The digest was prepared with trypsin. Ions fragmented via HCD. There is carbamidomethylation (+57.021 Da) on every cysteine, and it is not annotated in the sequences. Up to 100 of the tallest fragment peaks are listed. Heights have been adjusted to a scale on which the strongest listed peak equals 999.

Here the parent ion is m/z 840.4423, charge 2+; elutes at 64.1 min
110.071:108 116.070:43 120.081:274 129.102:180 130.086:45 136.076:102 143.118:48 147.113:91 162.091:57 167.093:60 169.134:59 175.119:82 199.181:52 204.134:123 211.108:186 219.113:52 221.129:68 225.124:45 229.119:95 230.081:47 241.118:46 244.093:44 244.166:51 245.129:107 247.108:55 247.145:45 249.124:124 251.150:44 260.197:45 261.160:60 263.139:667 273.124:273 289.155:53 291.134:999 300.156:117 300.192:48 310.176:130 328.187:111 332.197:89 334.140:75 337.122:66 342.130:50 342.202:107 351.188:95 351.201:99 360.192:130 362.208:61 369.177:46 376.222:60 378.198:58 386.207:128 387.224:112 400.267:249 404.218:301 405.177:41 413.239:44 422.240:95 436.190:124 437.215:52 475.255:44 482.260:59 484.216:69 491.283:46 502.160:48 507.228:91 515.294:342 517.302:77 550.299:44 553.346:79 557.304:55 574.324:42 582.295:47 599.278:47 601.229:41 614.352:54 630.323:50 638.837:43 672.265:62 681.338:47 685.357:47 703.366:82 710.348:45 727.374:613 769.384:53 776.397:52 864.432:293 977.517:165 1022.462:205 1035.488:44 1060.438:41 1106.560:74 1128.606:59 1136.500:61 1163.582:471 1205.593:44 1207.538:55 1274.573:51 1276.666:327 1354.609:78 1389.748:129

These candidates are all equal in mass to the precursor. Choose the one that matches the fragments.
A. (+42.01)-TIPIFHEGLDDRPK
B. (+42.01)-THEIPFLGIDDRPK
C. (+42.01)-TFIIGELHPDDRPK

C, sequence (+42.01)-TFIIGELHPDDRPK. Compare the matched b and y ions: 6 for A, 5 for B and 19 for C.

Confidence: 99%
Labelled peaks:
m/z 110.071: immonium H
m/z 116.070: a1
m/z 120.081: immonium F
m/z 129.102: y1-H2O
m/z 130.086: y1-NH3
m/z 147.113: y1
m/z 244.166: y2
m/z 251.150: internal-LH
m/z 261.160: internal-FI
m/z 263.139: a2
m/z 273.124: b2-H2O
m/z 291.134: b2
m/z 300.156: internal-IGE
m/z 376.222: a3
m/z 386.207: b3-H2O
m/z 400.267: y3
m/z 404.218: b3
m/z 413.239: internal-IIGE
m/z 437.215: internal-GELH
m/z 484.216: internal-PDDR
m/z 515.294: y4
m/z 517.302: b4
m/z 574.324: b5
m/z 582.295: y10++
m/z 630.323: y5
m/z 638.837: y11++
m/z 685.357: b6-H2O
m/z 703.366: b6
m/z 710.348: y6-NH3
m/z 727.374: y6
m/z 864.432: y7
m/z 977.517: y8
m/z 1106.560: y9
m/z 1163.582: y10
m/z 1276.666: y11
m/z 1389.748: y12